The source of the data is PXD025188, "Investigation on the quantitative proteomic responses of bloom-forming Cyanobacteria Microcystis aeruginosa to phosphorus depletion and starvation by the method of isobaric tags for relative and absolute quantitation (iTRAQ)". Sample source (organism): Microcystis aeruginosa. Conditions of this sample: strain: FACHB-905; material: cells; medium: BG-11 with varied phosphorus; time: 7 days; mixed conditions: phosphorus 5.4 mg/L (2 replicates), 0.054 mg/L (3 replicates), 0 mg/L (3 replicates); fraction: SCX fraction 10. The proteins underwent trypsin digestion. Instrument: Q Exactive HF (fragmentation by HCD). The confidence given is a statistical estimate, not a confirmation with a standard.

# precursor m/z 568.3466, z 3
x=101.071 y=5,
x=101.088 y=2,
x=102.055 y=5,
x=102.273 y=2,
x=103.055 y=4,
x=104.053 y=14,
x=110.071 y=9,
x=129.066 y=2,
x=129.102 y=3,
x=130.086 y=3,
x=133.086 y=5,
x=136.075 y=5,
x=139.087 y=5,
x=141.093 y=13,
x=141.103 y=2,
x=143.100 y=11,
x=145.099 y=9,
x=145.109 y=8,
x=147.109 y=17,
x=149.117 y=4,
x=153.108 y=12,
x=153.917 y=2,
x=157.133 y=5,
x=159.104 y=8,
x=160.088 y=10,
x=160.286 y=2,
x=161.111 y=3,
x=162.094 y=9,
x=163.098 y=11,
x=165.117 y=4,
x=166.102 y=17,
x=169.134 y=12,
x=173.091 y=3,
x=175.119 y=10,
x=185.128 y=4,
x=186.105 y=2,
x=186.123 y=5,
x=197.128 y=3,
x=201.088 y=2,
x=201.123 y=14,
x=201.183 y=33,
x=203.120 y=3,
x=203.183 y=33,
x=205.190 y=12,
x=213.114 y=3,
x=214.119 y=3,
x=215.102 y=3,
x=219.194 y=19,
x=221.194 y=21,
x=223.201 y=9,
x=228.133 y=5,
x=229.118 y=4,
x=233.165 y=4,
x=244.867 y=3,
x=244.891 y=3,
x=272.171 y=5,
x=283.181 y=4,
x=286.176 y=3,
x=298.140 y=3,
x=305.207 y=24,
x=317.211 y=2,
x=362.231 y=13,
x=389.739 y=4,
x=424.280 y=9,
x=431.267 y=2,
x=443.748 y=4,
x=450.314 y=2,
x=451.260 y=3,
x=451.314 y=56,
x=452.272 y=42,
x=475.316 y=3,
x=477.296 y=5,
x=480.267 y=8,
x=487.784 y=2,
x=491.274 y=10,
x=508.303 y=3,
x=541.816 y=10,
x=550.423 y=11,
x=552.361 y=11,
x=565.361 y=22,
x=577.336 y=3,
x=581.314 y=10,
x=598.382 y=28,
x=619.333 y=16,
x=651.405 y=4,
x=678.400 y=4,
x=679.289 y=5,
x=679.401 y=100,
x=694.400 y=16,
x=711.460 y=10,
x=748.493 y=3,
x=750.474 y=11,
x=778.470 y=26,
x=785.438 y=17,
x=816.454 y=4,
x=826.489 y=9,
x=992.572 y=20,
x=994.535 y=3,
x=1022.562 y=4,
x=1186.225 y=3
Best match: (itraq8)-FINVVDLFK(itraq8), probability 99%
Modifications: an iTRAQ 8-plex tag on the N-terminus and an iTRAQ 8-plex tag on K9
Elemental formula: C68[13C]14H131N17[15N]2O19
Share of listed intensity explained: 34%
Cleavages seen: 8 of 8
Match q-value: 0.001
Precursor neutral mass: 1702.018 Da
Peak annotations: 679.401 (b3), 451.314 (y1), 452.272 (b1), 598.382 (y2), 778.470 (b4), 565.361 (b2), 992.572 (b6), 750.474 (a4), 711.460 (y3), 826.489 (y4), 424.280 (a1), 651.405 (a3)